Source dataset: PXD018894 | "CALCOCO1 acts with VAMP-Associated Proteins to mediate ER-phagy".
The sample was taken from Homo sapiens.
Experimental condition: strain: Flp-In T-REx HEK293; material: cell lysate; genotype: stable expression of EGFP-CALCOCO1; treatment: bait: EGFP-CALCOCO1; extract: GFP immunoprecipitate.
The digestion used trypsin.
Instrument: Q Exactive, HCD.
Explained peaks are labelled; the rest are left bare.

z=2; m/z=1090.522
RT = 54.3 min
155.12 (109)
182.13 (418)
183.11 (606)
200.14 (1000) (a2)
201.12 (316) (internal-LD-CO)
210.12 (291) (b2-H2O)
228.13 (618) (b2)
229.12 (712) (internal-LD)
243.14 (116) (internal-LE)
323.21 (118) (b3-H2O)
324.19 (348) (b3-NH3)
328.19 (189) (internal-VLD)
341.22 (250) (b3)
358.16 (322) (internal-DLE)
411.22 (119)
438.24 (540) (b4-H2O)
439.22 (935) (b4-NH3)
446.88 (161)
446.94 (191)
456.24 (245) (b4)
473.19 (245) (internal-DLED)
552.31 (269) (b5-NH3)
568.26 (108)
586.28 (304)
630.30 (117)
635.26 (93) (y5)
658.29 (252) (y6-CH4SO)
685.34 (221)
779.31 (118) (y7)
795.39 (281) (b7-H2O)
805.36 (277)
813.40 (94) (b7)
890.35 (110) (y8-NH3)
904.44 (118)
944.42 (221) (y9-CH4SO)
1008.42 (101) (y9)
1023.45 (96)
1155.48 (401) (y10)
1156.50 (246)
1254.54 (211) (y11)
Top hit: QVLDLEDLVFTQGSHFM[+15.9949]AN, high
Elemental formula: C96H146N24O32S
Calculated mass: 2179.0256 Da
Intensity explained: 73%
Cleavages seen: 9 of 18
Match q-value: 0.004
Source protein: U5 small nuclear ribonucleoprotein 200 kDa helicase (SNRNP200, O75643)
Residues: 407-425
Order not fixed by the main ion series: Q1-V2, L5-D7, T11-Q12, G13-S14, H15-N19